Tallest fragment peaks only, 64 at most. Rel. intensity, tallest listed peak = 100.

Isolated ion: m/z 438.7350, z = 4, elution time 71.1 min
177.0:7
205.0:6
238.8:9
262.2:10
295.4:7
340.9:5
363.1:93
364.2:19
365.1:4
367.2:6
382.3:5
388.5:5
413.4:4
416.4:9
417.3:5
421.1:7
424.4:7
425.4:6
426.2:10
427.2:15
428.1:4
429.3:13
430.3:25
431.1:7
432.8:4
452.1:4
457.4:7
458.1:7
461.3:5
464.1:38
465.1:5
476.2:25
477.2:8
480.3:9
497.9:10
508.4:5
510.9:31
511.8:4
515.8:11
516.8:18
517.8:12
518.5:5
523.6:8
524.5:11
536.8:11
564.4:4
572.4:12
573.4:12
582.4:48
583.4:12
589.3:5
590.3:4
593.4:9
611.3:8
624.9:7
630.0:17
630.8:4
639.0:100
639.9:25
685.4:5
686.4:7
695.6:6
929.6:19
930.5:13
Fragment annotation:
* 262.2 = y(2) +SR
* 363.1 = y(3) +T
* 476.2 = y(4) +I
* 238.8 = y(4)++
* 589.3 = y(5) +L
* 416.4 = y(7)++ +LE
* 430.3 = y(11)+++
* 497.9 = y(13)+++ +SD
* 205.0 = b(2) +GF
* 464.1 = b(5) +GSD
* 461.3 = b(9)++
* 582.4 = b(11)++ +LE
* 639.0 = b(12)++ +L
* 630.0 = b(12)-H2O++
* 177.0 = a(2)
* 364.2 = y(3) isotope
* 465.1 = b(5) isotope
* 477.2 = y(4) isotope
Assignment: GFGSDKESILELITSR (0.99)
Calculated mass: 1750.9101 Da
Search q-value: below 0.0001
Observed mass: 1750.911 Da
Residues whose order the peaks leave open: G1-F2, S4-D5, K6-I9, L10-E11, S15-R16

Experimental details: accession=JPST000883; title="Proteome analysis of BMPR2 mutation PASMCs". Biological source: Mus musculus. Experimental condition: material: pulmonary artery smooth muscle cells; treatment: hypoxia. Proteins were proteolysed with trypsin. The instrument used was Orbitrap Fusion ETD. Fragment m/z values are accurate only to about 0.5.